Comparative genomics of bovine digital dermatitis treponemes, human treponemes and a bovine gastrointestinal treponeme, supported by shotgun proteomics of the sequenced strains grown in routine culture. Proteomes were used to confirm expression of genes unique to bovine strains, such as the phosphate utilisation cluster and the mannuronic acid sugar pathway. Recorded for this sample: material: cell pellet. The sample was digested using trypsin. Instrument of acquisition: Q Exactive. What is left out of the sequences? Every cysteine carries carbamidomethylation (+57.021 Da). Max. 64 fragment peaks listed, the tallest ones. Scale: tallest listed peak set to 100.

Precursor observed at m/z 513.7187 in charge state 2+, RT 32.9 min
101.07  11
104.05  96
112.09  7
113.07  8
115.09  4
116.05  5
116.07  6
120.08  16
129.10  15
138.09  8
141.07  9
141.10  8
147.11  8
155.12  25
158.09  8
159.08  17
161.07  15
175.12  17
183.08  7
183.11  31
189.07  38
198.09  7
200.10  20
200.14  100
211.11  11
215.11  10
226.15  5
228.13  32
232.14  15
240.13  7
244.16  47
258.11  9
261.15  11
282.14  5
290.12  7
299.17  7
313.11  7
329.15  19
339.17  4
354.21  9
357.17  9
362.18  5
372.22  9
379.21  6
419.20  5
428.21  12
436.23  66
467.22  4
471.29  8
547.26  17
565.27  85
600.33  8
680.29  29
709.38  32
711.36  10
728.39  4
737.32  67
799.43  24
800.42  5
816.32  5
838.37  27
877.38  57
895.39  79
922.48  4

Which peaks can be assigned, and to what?
104.05 = imm. M, 112.09 = imm. R-NH3, 120.08 = imm. F, 141.07 = int(GT-H2O), 158.09 = y1-NH3, 159.08 = int(GT), 161.07 = a2, 175.12 = y1, 189.07 = b2, 215.11 = y2-NH3, 232.14 = y2, 290.12 = b3, 362.18 = y3-NH3, 379.21 = y3, 419.20 = y4-NH3, 436.23 = y4, 547.26 = y5-H2O, 565.27 = y5, 680.29 = y6, 737.32 = y7, 838.37 = y8, 877.38 = y9-H2O, 895.39 = y9

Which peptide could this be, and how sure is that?
MGTGDEGFGR [99%]
Probably mixed in: NLAQEVQPK/2 at m/z 513.78, with 147.11 = y1, 228.13 = b2, 244.16 = y2, 299.17 = b3, 372.22 = y3, 471.29 = y4, 600.33 = y5, 728.39 = y6, 799.43 = y7